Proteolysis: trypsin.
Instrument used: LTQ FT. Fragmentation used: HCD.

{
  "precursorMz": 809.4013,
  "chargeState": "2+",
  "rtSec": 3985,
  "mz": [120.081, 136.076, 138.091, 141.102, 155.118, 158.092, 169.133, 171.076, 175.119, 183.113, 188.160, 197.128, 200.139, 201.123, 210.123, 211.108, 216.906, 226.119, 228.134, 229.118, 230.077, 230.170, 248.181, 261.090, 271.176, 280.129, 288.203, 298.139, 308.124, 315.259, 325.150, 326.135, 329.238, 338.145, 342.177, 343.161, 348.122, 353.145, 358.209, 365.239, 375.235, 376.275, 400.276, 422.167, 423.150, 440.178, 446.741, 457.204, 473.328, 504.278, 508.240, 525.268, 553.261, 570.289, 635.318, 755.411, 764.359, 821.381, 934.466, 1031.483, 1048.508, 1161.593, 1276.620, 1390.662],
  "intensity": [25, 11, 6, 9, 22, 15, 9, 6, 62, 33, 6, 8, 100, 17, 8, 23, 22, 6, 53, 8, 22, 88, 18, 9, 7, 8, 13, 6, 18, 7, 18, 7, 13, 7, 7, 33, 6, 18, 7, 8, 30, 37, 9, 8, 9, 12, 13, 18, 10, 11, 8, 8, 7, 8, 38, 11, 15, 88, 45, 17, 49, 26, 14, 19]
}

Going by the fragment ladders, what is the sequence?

Precursor m/z 809.4013 at 2+ works out to 1616.788 Da neutral mass.

y ions in order from the C-terminus, measured from water plus a proton (19.018):
y1 175.119: +156.101 = R
y2 288.203: +113.084 = L/I
y3 375.235: +87.032 = S
y4 504.278: +129.043 = E
y5 635.318: +131.040 = M
y6 764.359: +129.041 = E
y7 821.381: +57.022 = G
y8 934.466: +113.085 = L/I
y9 1048.508: +114.042 = N
y10 1161.593: +113.085 = L/I
y11 1276.620: +115.027 = D
y12 1390.662: +114.042 = N
Taking the last y ion from MH+ leaves 227.13 = a gap, perhaps A + R, or L/I + N, or Q + V

b ladder (N-terminus first), start = proton (1.007):
b2 228.134: +227.127 = a gap, perhaps A + R, or L/I + N, or Q + V
b3 342.177: +114.043 = N
b4 457.204: +115.027 = D
b5 570.289: +113.085 = L/I

Reading, N- to C-terminus: [227.127 Da]NDLNLGEMESLR (unresolved stretches are given as masses). I and L are not distinguished.

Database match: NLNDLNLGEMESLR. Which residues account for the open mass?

227.127: NL, 227.127 by calculation
The whole peptide comes to 1616.783 Da, against 1616.788 measured.

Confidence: near certain, 99%
Labelled peaks:
- 175.119: y1
- 288.203: y2
- 375.235: y3
- 504.278: y4
- 635.318: y5
- 764.359: y6
- 821.381: y7
- 934.466: y8
- 1048.508: y9
- 1161.593: y10
- 1276.620: y11
- 1390.662: y12
- 228.134: b2
- 342.177: b3
- 457.204: b4
- 570.289: b5
- 158.092: y1-NH3
- 271.176: y2-NH3
- 358.209: y3-NH3
- 1031.483: y9-NH3
- 210.123: b2-H2O
- 211.108: b2-NH3
- 325.150: b3-NH3
- 440.178: b4-NH3
- 553.261: b5-NH3
- 200.139: a2
- 183.113: int SL-H2O
- 201.123: int SL
- 229.118: int DL
- 230.077: int ND
- 261.090: int EM
- 343.161: int LND
- 348.122: int MES